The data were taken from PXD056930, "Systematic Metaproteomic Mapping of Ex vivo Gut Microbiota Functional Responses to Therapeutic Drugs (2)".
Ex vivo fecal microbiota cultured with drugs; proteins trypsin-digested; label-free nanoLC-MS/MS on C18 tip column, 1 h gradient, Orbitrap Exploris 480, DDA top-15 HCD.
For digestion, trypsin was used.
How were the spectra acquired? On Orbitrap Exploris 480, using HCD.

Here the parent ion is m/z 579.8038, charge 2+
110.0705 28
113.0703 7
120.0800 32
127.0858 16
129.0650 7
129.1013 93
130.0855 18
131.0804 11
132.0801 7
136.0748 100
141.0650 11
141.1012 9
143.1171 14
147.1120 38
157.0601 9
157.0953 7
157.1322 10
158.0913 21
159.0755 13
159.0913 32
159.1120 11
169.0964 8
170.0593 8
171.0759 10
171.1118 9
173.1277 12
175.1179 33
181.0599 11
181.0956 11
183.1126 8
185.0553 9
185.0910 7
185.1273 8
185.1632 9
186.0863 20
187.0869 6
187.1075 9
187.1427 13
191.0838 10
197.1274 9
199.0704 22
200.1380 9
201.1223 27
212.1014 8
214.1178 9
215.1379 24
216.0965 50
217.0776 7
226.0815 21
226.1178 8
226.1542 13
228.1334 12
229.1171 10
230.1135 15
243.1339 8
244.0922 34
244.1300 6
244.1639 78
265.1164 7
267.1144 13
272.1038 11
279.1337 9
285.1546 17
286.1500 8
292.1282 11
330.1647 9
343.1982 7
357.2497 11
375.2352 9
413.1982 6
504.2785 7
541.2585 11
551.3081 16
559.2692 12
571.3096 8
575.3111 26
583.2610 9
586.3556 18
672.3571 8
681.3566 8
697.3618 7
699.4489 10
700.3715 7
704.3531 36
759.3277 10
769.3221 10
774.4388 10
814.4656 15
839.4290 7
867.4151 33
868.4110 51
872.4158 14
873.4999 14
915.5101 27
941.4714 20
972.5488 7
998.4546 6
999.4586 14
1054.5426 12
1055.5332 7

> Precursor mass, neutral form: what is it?
Evaluating 2 × (m/z − 1.00728) gives 1157.593 Da.

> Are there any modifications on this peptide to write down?
Negative.

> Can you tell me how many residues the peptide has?
A total of 10 residues.

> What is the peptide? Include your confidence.
NETDLTQIPK
Assignment confidence: 0.99

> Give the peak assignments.
- y1-H2O+, 129.1013
- y2+, 244.1639
- a2+, 216.0965
- y1+, 147.1120
- b2+, 244.0922
- y8+, 915.5101
- b2-H2O+, 226.0815
- y1-NH3+, 130.0855
- y5+, 586.3556
- y7+, 814.4656
- y2-H2O+, 226.1542
- y3+, 357.2497
- y6+, 699.4489

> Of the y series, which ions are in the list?
y1, y2, y3, y5, y6, y7 and y8.